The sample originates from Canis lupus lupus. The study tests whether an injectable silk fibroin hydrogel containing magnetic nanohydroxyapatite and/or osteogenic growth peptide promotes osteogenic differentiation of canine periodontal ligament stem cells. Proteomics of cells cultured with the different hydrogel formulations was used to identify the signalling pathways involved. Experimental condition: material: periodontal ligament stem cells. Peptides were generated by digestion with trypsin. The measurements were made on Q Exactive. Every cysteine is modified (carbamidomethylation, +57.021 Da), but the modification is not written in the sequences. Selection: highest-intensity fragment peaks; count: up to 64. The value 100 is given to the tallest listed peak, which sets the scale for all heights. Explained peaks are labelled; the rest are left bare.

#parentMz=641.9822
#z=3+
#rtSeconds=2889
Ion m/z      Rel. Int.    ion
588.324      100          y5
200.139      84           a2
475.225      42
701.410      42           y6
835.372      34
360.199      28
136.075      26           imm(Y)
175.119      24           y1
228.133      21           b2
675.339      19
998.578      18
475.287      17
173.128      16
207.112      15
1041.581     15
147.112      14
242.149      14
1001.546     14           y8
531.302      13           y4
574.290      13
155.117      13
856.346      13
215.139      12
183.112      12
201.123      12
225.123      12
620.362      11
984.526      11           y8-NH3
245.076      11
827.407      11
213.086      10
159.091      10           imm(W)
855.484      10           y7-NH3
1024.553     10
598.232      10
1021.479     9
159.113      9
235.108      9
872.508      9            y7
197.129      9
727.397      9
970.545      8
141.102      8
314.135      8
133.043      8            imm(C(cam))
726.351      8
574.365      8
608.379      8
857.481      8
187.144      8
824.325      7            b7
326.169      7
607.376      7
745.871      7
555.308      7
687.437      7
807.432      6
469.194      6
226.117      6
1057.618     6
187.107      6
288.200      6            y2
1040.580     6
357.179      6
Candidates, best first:
1) NIYSEGCVEK(+43.01)IGGWLR (90%)
Modified residues: carbamylation on K10; Molecular formula: C84H130N24O26S; Precursor error: -3.2 ppm; Bond coverage: 9 of 15